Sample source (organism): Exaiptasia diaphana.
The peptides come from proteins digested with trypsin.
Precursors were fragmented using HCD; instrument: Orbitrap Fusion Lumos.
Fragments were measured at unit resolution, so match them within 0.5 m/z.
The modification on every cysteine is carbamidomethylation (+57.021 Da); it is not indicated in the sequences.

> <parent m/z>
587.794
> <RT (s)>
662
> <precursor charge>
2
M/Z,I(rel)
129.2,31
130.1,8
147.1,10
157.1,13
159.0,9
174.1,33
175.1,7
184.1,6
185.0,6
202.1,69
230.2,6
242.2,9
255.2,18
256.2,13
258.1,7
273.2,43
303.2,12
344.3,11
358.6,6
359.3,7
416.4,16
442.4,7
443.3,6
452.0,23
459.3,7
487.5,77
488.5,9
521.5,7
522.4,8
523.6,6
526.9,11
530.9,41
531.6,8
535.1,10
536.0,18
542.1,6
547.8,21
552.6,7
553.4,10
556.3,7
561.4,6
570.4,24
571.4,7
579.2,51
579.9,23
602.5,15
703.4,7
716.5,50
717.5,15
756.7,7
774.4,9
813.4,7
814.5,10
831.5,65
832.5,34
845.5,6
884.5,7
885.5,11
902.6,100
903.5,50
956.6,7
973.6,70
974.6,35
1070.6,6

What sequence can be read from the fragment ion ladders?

Since the precursor at m/z 587.794 has charge 2+, its neutral mass is 1173.573 Da.

Beginning at water plus a proton (19.018), read the y ions from the C-terminus:
y1 147.1: +128.1 = K/Q
y2 303.2: +156.1 = R
y3 416.4: +113.2 = L/I
y(n) 602.5: +186.1 = a gap, perhaps W, or A + D, or E + G, or S + V
y(n) 716.5: +114.0 = N
y(n) 831.5: +115.0 = D
y(n) 902.6: +71.1 = A
y(n) 973.6: +71.0 = A
From the end of the y ladder to the whole peptide (MH+): 201.0 = a gap, perhaps N + S

Beginning at a proton (1.007), read the b ions from the N-terminus:
b2 202.1: +201.1 = a gap, perhaps N + S
b3 273.2: +71.1 = A
b4 344.3: +71.1 = A
b5 459.3: +115.0 = D

So far the sequence reads <201.1>AADN<186.1>LR(K/Q), with masses in place of the unread parts. L is written for L/I.

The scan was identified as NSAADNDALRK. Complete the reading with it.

201.1: NS, 201.075 by calculation
186.1: DA, 186.064 by calculation
Its calculated mass is 1173.574 Da, and the precursor gives 1173.573.

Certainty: 99%
What each peak is: 129.2 -> y1-H2O; 147.1 -> y1; 174.1 -> a2; 184.1 -> b2-H2O; 185.0 -> b2-NH3; 202.1 -> b2; 255.2 -> b3-H2O; 273.2 -> b3; 303.2 -> y2; 344.3 -> b4; 416.4 -> y3; 452.0 -> y8^2; 459.3 -> b5; 487.5 -> y4 or y9^2; 530.9 -> y10^2; 556.3 -> b6-NH3; 579.2 -> precursor-H2O^2; 602.5 -> y5; 716.5 -> y6; 717.5 -> y6 iso1; 813.4 -> y7-H2O; 814.5 -> y7-NH3; 831.5 -> y7; 832.5 -> y7 iso1; 884.5 -> y8-H2O; 885.5 -> y8-NH3; 902.6 -> y8; 903.5 -> y8 iso1; 956.6 -> y9-NH3; 973.6 -> y9; 974.6 -> y9 iso1